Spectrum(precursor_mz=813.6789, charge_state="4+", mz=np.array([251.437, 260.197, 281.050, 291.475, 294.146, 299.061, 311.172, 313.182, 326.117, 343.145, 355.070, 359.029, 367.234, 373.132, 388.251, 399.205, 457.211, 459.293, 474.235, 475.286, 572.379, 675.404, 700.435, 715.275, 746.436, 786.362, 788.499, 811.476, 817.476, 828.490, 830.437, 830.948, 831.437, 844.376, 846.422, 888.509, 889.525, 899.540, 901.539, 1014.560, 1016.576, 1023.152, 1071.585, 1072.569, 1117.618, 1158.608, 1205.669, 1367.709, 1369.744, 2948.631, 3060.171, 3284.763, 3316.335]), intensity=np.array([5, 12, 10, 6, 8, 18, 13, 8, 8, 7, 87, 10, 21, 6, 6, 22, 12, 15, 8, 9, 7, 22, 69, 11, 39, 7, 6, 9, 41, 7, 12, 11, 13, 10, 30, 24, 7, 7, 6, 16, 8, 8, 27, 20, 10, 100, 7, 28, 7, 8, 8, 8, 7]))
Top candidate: unassigned

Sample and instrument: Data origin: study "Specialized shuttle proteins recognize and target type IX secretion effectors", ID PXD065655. The sample analysed here came from Flavobacterium johnsoniae. Conditions of this sample: strain: CJ1827 (streptomycin-resistant derivative of ATCC 17061); material: cell lysate; medium: Casitone Yeast Extract (CYE); extract: anti-GFP co-immunoprecipitation after DSSO cross-linking. Protease: trypsin. Spectra were acquired on Q Exactive Plus. Fragment m/z values are singly charged equivalents where a charge could be assigned, and as recorded otherwise.